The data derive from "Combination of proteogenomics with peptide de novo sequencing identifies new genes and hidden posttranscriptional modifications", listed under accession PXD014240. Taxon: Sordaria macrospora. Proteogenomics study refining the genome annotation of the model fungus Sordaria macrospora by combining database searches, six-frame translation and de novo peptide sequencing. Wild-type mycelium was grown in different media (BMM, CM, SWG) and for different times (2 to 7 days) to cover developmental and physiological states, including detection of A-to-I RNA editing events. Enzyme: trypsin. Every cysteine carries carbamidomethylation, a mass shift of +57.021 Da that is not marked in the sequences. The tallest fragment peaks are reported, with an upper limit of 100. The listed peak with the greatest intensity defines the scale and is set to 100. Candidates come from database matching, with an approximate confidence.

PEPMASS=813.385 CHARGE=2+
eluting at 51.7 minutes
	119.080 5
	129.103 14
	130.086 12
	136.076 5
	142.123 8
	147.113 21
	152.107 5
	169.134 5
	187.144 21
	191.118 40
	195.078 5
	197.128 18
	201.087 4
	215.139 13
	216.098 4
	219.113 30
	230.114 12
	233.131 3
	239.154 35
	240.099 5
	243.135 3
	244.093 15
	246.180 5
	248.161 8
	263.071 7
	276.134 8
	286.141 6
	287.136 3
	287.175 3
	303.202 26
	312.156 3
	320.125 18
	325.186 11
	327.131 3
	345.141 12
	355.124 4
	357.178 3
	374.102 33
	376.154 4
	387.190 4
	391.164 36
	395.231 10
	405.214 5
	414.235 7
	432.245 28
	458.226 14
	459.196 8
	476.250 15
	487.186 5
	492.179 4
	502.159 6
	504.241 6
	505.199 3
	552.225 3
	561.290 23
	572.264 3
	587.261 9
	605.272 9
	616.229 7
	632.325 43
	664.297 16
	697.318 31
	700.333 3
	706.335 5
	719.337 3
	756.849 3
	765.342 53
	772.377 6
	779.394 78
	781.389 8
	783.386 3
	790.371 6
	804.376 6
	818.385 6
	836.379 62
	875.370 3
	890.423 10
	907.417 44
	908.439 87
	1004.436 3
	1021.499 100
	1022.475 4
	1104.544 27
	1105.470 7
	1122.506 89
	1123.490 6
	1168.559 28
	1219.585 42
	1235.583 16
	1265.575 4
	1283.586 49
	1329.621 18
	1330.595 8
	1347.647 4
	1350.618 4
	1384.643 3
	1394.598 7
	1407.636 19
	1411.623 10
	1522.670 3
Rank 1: LTQDM(+15.99)LEFAEEGVK (confidence 0.90)
Monoisotopic mass: 1624.7654 Da
Intensity explained: 42%
Protein: Xylosidase/arabinosidase (SMACR_06817, A0A8S8ZLJ4)
Observed mass: 1624.755 Da
Residues whose order the peaks leave open: M5-L6
Interpreted peaks: 908.439: y8; 779.394: y7; 1283.586: y11; 632.325: y6; 1219.585: y11-CH4SO; 697.318: y12-H2O(2+); 432.245: y4; 1168.559: y10; 303.202: y3; 561.290: y5; 187.144: a2; 147.113: y1; 197.128: b2-H2O; 129.103: y1-H2O; 458.226: b4; 215.139: b2; 130.086: y1-NH3; 345.141: int(TQD); 325.186: b3-H2O; 890.423: y8-H2O; 1411.623: y12; 781.389: prec-CH4SO(2+); 1394.598: y12-NH3; 414.235: y4-H2O; 286.141: int(EGV); 804.376: prec-H2O(2+); 706.335: y12(2+); 246.180: y2; 492.179: int(TQDM(+15.99)); 376.154: int(DM(+15.99)L); 1347.647: y12-CH4SO; 1265.575: y11-H2O; 505.199: int(DM(+15.99)LE); 756.849: y13(2+); 327.131: int(TQD-H2O); 700.333: b6-H2O; 783.386: b7-CH4SO